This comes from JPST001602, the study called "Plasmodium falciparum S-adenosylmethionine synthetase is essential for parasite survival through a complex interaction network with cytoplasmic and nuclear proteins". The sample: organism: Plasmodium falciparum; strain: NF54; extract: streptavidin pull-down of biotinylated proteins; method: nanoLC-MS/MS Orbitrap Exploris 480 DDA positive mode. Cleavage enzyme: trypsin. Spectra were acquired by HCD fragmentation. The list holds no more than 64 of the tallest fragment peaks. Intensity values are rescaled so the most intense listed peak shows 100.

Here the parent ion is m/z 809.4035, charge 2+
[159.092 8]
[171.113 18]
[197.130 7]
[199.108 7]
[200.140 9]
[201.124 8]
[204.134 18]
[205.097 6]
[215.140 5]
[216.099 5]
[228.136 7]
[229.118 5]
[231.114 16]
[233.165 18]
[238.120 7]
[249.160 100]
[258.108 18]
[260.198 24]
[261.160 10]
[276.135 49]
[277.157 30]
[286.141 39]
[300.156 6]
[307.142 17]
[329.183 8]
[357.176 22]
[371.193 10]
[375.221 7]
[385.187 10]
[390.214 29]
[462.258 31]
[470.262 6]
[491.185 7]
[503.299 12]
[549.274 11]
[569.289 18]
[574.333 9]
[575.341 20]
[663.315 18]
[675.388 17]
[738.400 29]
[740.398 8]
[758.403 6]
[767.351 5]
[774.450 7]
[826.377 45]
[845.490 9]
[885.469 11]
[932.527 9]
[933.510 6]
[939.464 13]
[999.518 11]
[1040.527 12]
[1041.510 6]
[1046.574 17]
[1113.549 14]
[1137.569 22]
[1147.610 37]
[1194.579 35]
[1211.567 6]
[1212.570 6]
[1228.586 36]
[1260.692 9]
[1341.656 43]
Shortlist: {"YIFGPTIYNLEC(+57.02)K": "99%"}
Elemental formula: C76H112N16O21S
Theoretical neutral mass: 1616.7909 Da
Precursor mass error: +1.0 ppm
Intensity explained: 36%
Bond coverage: 9 of 12
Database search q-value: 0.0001
Order not fixed by the main ion series: Y1-I2, L10-E11, C12-K13
Fragment matches: 249.160 = a2, 277.157 = b2, 307.142 = y2, 357.176 = int(NLE), 549.274 = y4, 569.289 = y9(2+), 663.315 = y5, 826.377 = y6, 939.464 = y7, 1040.527 = y8, 1137.569 = y9, 1194.579 = y10, 1341.656 = y11